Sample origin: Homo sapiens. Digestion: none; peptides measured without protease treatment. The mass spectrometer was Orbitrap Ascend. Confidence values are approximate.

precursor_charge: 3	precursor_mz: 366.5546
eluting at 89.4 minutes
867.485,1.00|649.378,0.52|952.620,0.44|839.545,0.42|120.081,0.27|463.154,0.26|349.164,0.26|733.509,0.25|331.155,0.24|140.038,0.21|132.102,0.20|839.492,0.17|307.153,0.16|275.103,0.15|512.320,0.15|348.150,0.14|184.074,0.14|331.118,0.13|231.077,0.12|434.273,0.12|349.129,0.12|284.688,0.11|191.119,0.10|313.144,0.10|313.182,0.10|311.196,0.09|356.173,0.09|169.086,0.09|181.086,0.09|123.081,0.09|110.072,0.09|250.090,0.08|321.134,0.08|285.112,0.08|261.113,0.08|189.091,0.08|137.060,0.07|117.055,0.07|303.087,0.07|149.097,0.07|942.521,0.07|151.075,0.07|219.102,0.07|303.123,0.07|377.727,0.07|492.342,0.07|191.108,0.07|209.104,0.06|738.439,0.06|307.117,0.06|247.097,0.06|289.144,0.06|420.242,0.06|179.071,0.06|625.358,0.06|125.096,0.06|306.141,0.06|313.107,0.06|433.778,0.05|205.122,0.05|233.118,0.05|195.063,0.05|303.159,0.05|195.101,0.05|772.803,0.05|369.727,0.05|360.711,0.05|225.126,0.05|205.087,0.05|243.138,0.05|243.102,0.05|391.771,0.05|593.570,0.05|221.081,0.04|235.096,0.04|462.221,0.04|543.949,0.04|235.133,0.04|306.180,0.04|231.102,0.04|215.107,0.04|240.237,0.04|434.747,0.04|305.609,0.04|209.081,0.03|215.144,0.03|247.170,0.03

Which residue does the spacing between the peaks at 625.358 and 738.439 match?
The spacing comes out at 113.081. That corresponds to leucine or isoleucine (L/I), residue mass 113.084.

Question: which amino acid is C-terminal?
L/I = leucine or isoleucine.

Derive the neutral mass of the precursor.
The value is 1096.642 Da, the product of (m/z − 1.00728) and 3.

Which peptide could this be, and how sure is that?
FAHLRLEVL [very high]

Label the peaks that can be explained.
{"132.102": "y(1)", "356.173": "b(3)", "235.133": "b(4)++", "625.358": "b(5)", "313.182": "b(5)++", "738.439": "b(6)", "369.727": "b(6)++", "867.485": "b(7)", "191.119": "a(2)", "839.492": "a(7)", "512.320": "LRLE internal", "110.072": "Imm-H", "120.081": "Imm-F"}

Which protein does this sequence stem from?
Uncharacterized protein C6orf136 (C6orf136, Q5SQH8), residues 208 to 216.